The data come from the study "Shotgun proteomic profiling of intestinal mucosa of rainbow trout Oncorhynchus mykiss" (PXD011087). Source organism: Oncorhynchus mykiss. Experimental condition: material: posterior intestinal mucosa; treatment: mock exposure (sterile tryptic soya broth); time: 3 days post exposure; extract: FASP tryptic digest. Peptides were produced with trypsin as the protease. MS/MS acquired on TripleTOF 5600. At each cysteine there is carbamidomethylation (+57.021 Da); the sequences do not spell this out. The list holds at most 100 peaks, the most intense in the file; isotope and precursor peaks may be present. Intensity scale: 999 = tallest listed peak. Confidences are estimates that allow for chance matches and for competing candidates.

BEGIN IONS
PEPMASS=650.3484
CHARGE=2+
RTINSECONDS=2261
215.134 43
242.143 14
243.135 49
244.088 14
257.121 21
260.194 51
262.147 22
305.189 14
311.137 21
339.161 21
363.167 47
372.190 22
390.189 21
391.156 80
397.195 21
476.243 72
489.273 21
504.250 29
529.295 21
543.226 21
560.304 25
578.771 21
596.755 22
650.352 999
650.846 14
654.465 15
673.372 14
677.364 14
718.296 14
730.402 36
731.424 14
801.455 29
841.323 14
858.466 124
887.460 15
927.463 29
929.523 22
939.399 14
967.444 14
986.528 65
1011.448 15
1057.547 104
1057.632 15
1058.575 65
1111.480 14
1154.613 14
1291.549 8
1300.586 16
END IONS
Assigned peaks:
* 489.273 = y5
* 560.304 = y6
* 730.402 = y8
* 801.455 = y9
* 858.466 = y10
* 929.523 = y11
* 986.528 = y12
* 1057.547 = y13
* 529.295 = y13²⁺
* 243.135 = b2
* 372.190 = y4-H2O
* 650.352 = precursor²⁺
Assignment: LEAGAGAGLAVGGEK [0.99]
Mods: none
Monoisotopic mass: 1298.6830 Da
Precursor error: -0.6 ppm
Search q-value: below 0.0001
Order not shown by the fragments: L1-E2, G8-L9, V11-K15